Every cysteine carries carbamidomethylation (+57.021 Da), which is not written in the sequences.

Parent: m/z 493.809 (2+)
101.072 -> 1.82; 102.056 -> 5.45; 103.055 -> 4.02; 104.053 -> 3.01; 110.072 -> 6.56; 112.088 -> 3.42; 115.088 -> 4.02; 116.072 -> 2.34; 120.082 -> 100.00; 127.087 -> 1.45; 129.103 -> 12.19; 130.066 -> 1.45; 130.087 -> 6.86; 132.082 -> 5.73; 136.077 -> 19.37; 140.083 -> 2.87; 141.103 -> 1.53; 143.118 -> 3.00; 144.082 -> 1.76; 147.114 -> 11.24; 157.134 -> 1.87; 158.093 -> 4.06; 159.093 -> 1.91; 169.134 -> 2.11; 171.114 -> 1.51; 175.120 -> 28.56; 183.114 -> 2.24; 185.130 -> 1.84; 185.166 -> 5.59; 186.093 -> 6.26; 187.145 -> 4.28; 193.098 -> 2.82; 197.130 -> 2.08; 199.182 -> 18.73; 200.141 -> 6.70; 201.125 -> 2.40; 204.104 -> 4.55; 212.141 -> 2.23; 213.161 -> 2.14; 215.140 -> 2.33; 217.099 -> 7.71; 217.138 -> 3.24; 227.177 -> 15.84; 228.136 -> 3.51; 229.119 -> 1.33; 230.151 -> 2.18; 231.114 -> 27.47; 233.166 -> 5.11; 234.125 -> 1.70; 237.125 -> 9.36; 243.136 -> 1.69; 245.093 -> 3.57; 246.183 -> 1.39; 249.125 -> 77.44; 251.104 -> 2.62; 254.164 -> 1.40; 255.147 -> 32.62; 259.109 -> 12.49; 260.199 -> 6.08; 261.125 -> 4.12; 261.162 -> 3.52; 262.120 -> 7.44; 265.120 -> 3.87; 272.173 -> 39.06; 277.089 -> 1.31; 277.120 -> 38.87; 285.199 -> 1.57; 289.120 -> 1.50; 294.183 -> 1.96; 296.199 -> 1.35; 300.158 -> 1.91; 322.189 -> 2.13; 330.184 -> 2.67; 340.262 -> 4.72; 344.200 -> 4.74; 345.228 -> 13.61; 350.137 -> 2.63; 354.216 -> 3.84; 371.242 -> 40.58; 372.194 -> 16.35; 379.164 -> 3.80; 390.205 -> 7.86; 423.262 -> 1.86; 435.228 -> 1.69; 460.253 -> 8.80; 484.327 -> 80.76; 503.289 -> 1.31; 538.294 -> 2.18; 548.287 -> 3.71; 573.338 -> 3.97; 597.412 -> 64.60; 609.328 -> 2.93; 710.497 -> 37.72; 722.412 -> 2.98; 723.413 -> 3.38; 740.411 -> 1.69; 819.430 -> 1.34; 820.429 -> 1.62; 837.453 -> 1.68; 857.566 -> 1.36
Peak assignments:
mz,ion
175.120,y1 +R
272.173,y2 +P
371.242,y3 +V
484.327,y4 +L
597.412,y5 +L
710.497,y6 +L
857.566,y7 +F
277.120,b2 +EF
390.205,b3 +L
503.289,b4 +L
158.093,y1-NH3
254.164,y2-H2O
255.147,y2-NH3
354.216,y3-NH3
259.109,b2-H2O
372.194,b3-H2O
102.056,a1
249.125,a2
169.134,int. VP-CO
185.166,int. LV-CO
197.130,int. VP
199.182,int. LL-CO
213.161,int. LV
227.177,int. LL
233.166,int. FL-CO
261.162,int. FL
340.262,int. LLL
112.088,imm(R-NH3)
120.082,imm(F)
Top hit: EFLLLVPR
Posterior probability: 99%
Monoisotopic mass: 985.5961 Da | Matched intensity: 69% | Bond coverage: 7 of 7 | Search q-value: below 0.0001 | Neutral mass: 985.603 Da | Order not shown by the fragments: none

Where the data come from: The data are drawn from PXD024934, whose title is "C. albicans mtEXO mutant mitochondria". Organism(s): Candida albicans. Conditions of this sample: material: isolated mitochondria; extract: FASP trypsin digest. Protease for the digest: trypsin. These are HCD spectra acquired on LTQ Orbitrap Elite.